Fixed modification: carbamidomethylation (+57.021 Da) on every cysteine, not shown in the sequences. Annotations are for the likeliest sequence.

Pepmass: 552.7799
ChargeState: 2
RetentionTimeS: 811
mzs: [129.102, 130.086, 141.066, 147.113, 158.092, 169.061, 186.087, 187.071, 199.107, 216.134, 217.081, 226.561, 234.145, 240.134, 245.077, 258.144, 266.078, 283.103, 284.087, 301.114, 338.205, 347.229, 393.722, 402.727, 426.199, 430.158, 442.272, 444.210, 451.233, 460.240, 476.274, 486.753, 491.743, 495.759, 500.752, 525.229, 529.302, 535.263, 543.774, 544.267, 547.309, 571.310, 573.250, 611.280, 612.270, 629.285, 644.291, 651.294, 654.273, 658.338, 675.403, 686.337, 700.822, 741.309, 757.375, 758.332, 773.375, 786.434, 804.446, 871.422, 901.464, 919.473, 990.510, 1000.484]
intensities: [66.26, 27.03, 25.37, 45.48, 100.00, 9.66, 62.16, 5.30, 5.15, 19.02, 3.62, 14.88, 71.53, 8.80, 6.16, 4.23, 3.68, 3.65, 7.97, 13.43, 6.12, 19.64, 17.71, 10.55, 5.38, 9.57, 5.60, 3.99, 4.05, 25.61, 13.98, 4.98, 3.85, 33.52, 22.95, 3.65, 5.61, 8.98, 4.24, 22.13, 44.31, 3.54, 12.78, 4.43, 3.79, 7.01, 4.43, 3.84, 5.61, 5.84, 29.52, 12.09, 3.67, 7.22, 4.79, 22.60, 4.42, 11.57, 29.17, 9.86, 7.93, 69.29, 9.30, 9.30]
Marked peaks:
129.102	y1-H2O
130.086	y1-NH3
147.113	y1
158.092	a2
169.061	b2-NH3
186.087	b2
187.071	internal-AD
216.134	y2-H2O
217.081	internal-DE-CO
234.145	y2
240.134	internal-EK-H2O
245.077	internal-DE
258.144	internal-EK
283.103	b3-H2O
284.087	b3-NH3
301.114	b3
338.205	y6^2
347.229	y3
393.722	y7-H2O^2
402.727	y7^2
430.158	b4
444.210	internal-ADEK
451.233	y8-H2O^2
460.240	y8^2
476.274	y4
486.753	y9-H2O^2
495.759	y9^2
529.302	y5-H2O
543.774	parent-H2O^2
544.267	parent-NH3^2
547.309	y5
611.280	b6-H2O
629.285	b6
675.403	y6
741.309	b7-NH3
758.332	b7
786.434	y7-H2O
804.446	y7
871.422	b8
901.464	y8-H2O
919.473	y8
990.510	y9
Ranking:
  NADEKAEISK | very strong
Mods: none
Molecular formula: C45H77N13O19
Calculated monoisotopic mass: 1103.5459 Da
Mass error: -0.6 ppm
Backbone bonds with an ion: 9 of 9
Protein match: Protein-export membrane protein SecF (secF, H9UE73)
Residues: 104-113
Measured neutral mass: 1103.545 Da
Termini: one end was not made by the enzyme
Residues whose order the peaks leave open: none

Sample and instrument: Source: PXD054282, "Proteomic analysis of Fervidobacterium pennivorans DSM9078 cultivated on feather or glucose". Origin (species): Fervidobacterium pennivorans DSM 9078. Sample details: strain: DSM 9078; genome: CP003260. The digest was prepared with trypsin. Acquisition was done on Orbitrap Exploris 480.